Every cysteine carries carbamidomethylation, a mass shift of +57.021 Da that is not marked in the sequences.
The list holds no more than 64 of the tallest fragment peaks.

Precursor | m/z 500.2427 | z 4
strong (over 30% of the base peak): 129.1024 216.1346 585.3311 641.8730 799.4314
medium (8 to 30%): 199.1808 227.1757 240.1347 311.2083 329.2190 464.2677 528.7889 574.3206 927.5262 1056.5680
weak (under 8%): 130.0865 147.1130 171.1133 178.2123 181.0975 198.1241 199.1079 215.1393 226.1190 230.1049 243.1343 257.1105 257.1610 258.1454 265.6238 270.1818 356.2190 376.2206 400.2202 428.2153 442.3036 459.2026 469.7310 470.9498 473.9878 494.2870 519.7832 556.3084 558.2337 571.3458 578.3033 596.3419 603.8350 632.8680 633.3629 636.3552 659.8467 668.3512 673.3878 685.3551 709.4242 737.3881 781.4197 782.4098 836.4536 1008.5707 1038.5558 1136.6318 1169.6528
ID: none found
Neutral mass: 1996.942 Da

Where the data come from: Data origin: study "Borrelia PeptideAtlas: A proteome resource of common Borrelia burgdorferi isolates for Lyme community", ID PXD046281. Species: Borreliella burgdorferi.